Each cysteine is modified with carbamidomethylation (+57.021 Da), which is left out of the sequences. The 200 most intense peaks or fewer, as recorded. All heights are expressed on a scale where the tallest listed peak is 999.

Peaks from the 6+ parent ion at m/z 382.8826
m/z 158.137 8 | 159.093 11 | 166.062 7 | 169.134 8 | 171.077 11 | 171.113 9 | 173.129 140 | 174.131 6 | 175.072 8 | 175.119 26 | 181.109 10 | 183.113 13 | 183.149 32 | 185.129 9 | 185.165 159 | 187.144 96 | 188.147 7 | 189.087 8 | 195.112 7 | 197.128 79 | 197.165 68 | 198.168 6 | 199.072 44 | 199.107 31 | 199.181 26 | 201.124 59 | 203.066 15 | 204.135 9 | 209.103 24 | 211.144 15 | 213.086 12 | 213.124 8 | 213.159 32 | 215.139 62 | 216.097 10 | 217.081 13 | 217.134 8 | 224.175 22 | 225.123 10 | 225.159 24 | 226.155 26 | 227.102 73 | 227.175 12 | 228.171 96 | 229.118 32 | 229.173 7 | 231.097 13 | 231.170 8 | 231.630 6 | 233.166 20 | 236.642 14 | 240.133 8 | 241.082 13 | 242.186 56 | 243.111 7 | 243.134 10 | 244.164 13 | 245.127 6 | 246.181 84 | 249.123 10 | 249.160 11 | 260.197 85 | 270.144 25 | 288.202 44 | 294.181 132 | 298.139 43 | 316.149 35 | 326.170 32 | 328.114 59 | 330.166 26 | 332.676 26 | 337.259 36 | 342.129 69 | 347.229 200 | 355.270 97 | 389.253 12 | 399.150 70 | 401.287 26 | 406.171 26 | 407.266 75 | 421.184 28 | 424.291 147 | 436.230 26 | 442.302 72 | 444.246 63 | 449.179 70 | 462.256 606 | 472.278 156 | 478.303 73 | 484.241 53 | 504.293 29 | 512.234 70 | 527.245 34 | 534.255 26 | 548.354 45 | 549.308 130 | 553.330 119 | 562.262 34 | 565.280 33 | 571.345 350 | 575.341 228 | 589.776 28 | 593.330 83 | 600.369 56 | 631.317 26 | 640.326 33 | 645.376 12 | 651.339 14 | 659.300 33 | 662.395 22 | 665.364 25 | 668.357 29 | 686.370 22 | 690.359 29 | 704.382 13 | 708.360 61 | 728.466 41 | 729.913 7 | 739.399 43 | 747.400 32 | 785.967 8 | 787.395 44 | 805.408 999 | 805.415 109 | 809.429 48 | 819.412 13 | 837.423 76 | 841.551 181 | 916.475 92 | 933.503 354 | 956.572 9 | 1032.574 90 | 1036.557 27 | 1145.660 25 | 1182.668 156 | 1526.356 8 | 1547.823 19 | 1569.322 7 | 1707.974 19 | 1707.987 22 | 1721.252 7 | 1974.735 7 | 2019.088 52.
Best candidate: AAIEEAHLKFPEDLKKPEVK, probability 0.90
Mods: none; Molecular formula: C105H170N26O31; Theoretical neutral mass: 2291.2525 Da; Mass error: -0.3 ppm; Matched intensity: 11%; Bond coverage: 10 of 19; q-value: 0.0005; Neutral mass: 2291.252 Da; Order taken from the database: A1-A6, L8-K9, P11-E12, P17-E18, V19-K20
Peaks accounted for:
- 841.551: y7
- 1182.668: y10
- 472.278: y4
- 228.171: a3
- 246.181: y2
- 600.369: y5
- 2019.088: y17-18
- 728.466: y6
- 665.364: y11^2+
- 1707.974: y14
- 236.642: y4^2+
- 956.572: y8
- 785.967: y13^2+
- 229.173: a3 isotope

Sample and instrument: Origin (species): Nematostella vectensis. The protease used was trypsin. Instrument | Q Exactive. Fragment m/z values are singly charged equivalents where a charge could be assigned, and as recorded otherwise.